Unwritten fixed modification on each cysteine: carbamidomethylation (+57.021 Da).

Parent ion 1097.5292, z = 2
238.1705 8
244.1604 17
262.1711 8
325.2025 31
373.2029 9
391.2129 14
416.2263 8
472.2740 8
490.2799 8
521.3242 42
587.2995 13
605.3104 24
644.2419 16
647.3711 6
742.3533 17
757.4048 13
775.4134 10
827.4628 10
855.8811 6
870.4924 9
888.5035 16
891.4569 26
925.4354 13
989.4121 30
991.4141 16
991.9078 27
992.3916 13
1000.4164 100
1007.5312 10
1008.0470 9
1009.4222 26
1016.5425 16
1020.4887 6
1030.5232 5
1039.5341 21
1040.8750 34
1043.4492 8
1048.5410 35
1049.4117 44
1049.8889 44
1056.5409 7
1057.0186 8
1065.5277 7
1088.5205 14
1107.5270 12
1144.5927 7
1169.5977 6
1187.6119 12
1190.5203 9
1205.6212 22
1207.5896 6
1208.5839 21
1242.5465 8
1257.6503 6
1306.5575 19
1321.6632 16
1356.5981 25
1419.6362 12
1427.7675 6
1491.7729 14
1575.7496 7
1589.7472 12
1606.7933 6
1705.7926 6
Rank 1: EK[+4.0251]EVDGLLTSEPM[+15.9949]GS[+79.9663]PVSSK[+4.0251] (99%)
Mods: a SILAC label on K2, oxidation on M13, phosphorylation on S15 and a SILAC label on K20
Formula: C88H141[2H]8N22O38PS
Theoretical neutral mass: 2193.0364 Da
Mass error: +3.4 ppm
Matched intensity: 47%
Bond coverage: 10 of 19
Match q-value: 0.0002
Organism: Homo sapiens
Observed mass: 2193.044 Da
Matched peaks: y2+ at 238.1705 | y3+ at 325.2025 | y5+ at 521.3242 | y12+ at 1306.5575 | y13+ at 1419.6362 | y15+ at 1589.7472 | b2+ at 262.1711 | b3+ at 391.2129 | b4+ at 490.2799 | b5+ at 605.3104 | b7+ at 775.4134 | b8+ at 888.5035 | b11+ at 1205.6212 | y7-H3PO4+ at 647.3711 | y9-H3PO4+ at 891.4569 | y9-CH4SO+ at 925.4354 | y10-H3PO4+ at 1020.4887 | y11-H3PO4+ at 1107.5270 | y12-H3PO4+ at 1208.5839 | y13-H3PO4+ at 1321.6632 | y15-H3PO4+ at 1491.7729 | y16-H3PO4+ at 1606.7933 | b2-H2O+ at 244.1604 | b3-H2O+ at 373.2029 | b4-H2O+ at 472.2740 | b5-H2O+ at 587.2995 | b7-H2O+ at 757.4048 | b8-H2O+ at 870.4924 | b11-H2O+ at 1187.6119 | b15-H3PO4+ at 1575.7496 | p-H3PO4++ at 1048.5410 | p-CH4SO++ at 1065.5277 | p-H2O++ at 1088.5205

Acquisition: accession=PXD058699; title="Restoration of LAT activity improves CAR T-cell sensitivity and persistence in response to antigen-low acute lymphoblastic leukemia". The sample was obtained from Homo sapiens. Sample conditions: strain: Jurkat (CD22BBz CAR clone) co-incubated with NALM6; material: cells; time: 15 min co-incubation; extract: phosphopeptides (TiO2 and Fe-NTA enrichment); fraction: high pH fraction 11. Digested with trypsin. Acquisition details: instrument Q Exactive HF-X, fragmentation HCD.